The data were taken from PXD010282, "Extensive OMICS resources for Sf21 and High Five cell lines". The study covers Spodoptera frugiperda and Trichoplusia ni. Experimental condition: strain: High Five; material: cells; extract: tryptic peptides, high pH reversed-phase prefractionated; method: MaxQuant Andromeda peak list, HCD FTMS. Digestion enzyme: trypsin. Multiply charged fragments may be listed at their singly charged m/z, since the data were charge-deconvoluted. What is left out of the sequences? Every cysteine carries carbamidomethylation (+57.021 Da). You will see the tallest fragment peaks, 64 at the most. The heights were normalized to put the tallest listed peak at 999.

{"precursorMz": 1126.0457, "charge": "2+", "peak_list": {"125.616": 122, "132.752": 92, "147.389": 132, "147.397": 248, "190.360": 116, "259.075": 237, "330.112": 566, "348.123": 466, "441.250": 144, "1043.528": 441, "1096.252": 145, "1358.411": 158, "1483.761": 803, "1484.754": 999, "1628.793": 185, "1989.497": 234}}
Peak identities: 1043.528 y9, 1483.761 y13, 348.123 b3 +EM[+15.9949]A, 259.075 b2-H2O, 330.112 b3-H2O, 441.250 int(PPVF), 1484.754 y13 isotope
Candidates, best first:
1. EM[+15.9949]ALYGSPPVFPEEEEVIAK (prob. 0.60)
2. something unlisted (prob. 0.40)
Observed mass: 2250.077 Da